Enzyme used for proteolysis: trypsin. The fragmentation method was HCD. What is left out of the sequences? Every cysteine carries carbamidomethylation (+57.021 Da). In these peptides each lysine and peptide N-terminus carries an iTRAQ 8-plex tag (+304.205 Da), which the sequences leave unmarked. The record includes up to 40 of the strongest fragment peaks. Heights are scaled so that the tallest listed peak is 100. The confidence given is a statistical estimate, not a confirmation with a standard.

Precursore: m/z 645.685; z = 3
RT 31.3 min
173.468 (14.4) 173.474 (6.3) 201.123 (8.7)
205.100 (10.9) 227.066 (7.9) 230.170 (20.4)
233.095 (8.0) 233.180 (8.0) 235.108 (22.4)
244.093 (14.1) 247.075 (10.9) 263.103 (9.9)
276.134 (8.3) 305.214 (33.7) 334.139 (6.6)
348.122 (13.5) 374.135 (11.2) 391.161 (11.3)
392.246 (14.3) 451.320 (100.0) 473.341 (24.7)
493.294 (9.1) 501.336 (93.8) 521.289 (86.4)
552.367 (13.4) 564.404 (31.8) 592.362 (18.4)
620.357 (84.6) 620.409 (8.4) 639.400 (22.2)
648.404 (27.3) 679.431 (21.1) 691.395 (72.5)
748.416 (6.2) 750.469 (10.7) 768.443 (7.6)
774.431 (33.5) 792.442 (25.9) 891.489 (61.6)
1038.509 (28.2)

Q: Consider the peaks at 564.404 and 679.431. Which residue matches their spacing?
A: Gap of 115.027 observed, consistent with residue mass 115.027 for aspartate (D).

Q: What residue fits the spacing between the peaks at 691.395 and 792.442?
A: Peak-to-peak difference 101.047; matches threonine (T), residue mass 101.048.

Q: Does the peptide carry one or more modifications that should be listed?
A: Negative.

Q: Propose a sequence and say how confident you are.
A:
  SEVATMDFADLK (confident, 99%)

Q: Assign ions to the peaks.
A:
mz,ion
205.10,int TM-CO
233.10,int TM
235.11,int DF-CO
247.08,int MD
263.10,int DF
305.21,whole tag
334.14,int DFA
348.12,int TMD
392.25,b1
451.32,y1
493.29,a2
521.29,b2
564.40,y2
592.36,a3
620.36,b3
679.43,y3
691.40,b4
750.47,y4
774.43,b5-H2O
792.44,b5
1038.51,b7

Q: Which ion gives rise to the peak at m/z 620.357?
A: m/z 620.357 is assigned as b3, that is, the first 3 residues (SEV), charge 1+.